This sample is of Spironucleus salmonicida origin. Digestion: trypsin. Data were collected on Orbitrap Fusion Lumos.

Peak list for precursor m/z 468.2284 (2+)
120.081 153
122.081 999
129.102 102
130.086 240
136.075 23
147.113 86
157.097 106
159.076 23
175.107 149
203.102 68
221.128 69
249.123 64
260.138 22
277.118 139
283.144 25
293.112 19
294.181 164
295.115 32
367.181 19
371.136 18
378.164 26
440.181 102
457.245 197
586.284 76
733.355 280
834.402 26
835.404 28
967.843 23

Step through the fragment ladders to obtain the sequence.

For the precursor at m/z 468.2284 in charge state 2+, the neutral mass is 934.442 Da.

y ladder as read from the C-terminus, with water plus a proton (19.018) as the base:
y1 147.113: +128.095 = K
y2 294.181: +147.068 = F
y3 457.245: +163.064 = Y
y4 586.284: +129.039 = E
y5 733.355: +147.071 = F
y6 834.402: +101.047 = T
Delta (MH+ - last y): 101.05 = T

Assigned peptide TTFEYFK, theoretical mass 934.444 Da.

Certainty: very strong
Annotation: y1 at 147.113; y2 at 294.181; y3 at 457.245; y4 at 586.284; y5 at 733.355; y5^2 at 367.181; y6 at 834.402; b2 at 203.102; y1-H2O at 129.102; y1-NH3 at 130.086; a2 at 175.107; TF-CO internal at 221.128; TF internal at 249.123; FE internal at 277.118; EY internal at 293.112; TFE internal at 378.164; FEY internal at 440.181; imm(F) at 120.081; imm(Y) at 136.075